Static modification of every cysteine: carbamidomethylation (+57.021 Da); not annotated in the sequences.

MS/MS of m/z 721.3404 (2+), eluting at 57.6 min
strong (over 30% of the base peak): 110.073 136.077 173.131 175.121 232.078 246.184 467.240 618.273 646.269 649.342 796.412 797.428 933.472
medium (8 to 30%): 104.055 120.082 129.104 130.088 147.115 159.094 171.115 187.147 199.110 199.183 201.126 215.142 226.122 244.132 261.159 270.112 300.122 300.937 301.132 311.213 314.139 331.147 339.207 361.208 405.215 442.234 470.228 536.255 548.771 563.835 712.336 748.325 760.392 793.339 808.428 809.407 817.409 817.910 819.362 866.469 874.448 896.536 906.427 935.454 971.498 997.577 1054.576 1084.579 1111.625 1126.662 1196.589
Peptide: (pyro)-QSFYHFLMTER [almost certain]
Molecular formula: C67H92N16O18S | Monoisotopic mass: 1440.6496 Da | Error: +11.5 ppm | Cleavages seen: 7 of 10 | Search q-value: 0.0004 | From protein: UPF0346 protein RAK27_17825 (RAK27_17825, A0AAW9JY04) | Taxon: Carnobacterium maltaromaticum | Observed mass: 1440.666 Da
Marked peaks: y6+ = 796.412, imm. Y = 136.077, imm. H = 110.073, y5+ = 649.342, y7++ = 467.240, y7+ = 933.472, b5+ = 646.269, y1+ = 175.121, a5+ = 618.273, imm. M = 104.055, y4+ = 536.255, imm. F = 120.082, b6+ = 793.339, b7+ = 906.427, y3+ = 405.215, y8++ = 548.771, prec-H2O++ = 712.336, int(YH) = 301.132
Likely interfering peptide: AATILYNAFDTIK [z=2] - y1+ = 147.115, b3+ = 244.132, y7+ = 808.428, y8+ = 971.498, y9+ = 1084.579

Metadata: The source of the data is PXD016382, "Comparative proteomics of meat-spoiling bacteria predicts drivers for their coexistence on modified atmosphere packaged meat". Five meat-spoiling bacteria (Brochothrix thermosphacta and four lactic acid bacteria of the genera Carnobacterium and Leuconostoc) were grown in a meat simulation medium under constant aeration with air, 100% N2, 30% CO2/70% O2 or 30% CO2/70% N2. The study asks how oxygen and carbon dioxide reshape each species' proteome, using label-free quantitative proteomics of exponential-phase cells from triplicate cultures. Sample conditions: material: bacterial cells; medium: meat simulation medium; time: exponential growth phase. The peptides result from digestion with trypsin. MS instrument: Q Exactive HF-X | fragmentation: HCD.